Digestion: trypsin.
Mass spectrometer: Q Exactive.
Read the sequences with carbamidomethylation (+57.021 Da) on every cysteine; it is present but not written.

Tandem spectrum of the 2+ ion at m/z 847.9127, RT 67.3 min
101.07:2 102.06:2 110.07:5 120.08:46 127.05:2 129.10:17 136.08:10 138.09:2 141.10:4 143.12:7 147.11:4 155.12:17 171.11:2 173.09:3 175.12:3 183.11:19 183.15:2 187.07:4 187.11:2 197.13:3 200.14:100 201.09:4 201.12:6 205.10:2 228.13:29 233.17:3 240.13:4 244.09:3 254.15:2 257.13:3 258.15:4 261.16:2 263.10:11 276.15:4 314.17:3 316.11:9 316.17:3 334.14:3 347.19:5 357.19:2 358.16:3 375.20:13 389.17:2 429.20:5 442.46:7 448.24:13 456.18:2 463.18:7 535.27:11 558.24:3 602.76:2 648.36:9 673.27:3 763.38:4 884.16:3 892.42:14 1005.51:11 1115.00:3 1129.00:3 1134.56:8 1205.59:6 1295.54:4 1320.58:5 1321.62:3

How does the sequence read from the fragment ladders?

In neutral form, the 2+ precursor at m/z 847.9127 has a mass of 1693.811 Da.

y series, read from the C-terminus, starting from water plus a proton (19.018):
y1 147.11: +128.09 = K
y2 276.15: +129.04 = E
y3 347.19: +71.04 = A
y4 448.24: +101.05 = T
y5 535.27: +87.03 = S
y6 648.36: +113.09 = L/I
y7 763.38: +115.02 = D
y8 892.42: +129.04 = E
y9 1005.51: +113.09 = L/I
y10 1134.56: +129.05 = E
y11 1205.59: +71.03 = A
MH+ minus the last y ion: 489.23 = an unresolved gap

Stepping through the b ions from the N-terminus, beginning from a proton (1.007):
b2 228.13: +227.12 = perhaps A + R, or L/I + N, or Q + V (order unknown)
b3 375.20: +147.07 = F

Between the cleavages of b 375.20 and y 1205.59, by the precursor mass: 115.04 = D

Putting the steps together: <227.12>FDAELEDLSTAEK. This is not a full sequence. Mass does not tell L from I, so L stands for either.

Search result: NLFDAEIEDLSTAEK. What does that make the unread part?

227.12 = NL (calculated 227.127)
Its calculated mass is 1693.805 Da, and the precursor gives 1693.811.

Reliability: 0.99
Explained peaks:
- E immonium, 102.06
- F immonium, 120.08
- y1-H2O, 129.10
- y1, 147.11
- internal TA, 173.09
- internal LS-H2O, 183.11
- internal DA, 187.07
- a2, 200.14
- internal AE, 201.09
- internal LS, 201.12
- b2, 228.13
- internal LF-CO, 233.17
- y2-H2O, 258.15
- internal LF, 261.16
- internal FD, 263.10
- y2, 276.15
- internal AEI, 314.17
- internal DAE, 316.11
- internal FDA, 334.14
- y3, 347.19
- b3-H2O, 357.19
- internal IED, 358.16
- b3, 375.20
- internal STAE, 389.17
- internal DAEI, 429.20
- y4, 448.24
- internal FDAE, 463.18
- y5, 535.27
- y6, 648.36
- y7, 763.38
- y8, 892.42
- y9, 1005.51
- y10, 1134.56
- y11, 1205.59